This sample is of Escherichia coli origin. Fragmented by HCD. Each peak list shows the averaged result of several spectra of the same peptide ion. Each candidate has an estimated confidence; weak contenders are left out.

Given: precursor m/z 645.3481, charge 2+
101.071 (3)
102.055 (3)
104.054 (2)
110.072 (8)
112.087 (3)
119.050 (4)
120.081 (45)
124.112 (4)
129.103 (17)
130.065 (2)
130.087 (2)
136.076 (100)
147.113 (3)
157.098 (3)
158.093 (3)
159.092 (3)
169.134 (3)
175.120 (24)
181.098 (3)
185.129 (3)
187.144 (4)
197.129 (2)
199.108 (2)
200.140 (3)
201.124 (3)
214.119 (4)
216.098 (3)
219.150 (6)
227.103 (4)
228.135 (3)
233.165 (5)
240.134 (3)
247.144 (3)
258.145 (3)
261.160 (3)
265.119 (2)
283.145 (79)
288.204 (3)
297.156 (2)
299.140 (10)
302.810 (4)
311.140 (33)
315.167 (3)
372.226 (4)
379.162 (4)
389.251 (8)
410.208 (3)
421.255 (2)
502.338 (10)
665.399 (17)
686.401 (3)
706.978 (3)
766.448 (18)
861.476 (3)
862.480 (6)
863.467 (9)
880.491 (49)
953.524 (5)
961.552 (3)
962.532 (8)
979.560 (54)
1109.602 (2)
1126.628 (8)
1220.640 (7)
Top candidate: YFVNTYITLR (0.99)
Calculated mass: 1288.6816 Da; Bond coverage: 9 of 9; Order not fixed by the main ion series: none
Explained peaks: 112.087 (R-NH3 immonium), 120.081 (F immonium), 136.076 (Y immonium), 158.093 (y1-NH3), 175.120 (y1), 214.119 (int. VN), 216.098 (int. NT), 219.150 (int. FV-CO), 247.144 (int. FV), 265.119 (int. TY), 283.145 (a2), 288.204 (y2), 297.156 (int. VNT-H2O), 311.140 (b2), 315.167 (int. VNT), 372.226 (y3-NH3), 379.162 (int. NTY), 389.251 (y3), 410.208 (b3), 502.338 (y4), 665.399 (y5), 766.448 (y6), 862.480 (y7-H2O), 863.467 (y7-NH3), 880.491 (y7), 961.552 (y8-H2O), 962.532 (y8-NH3), 979.560 (y8), 1109.602 (y9-NH3), 1126.628 (y9)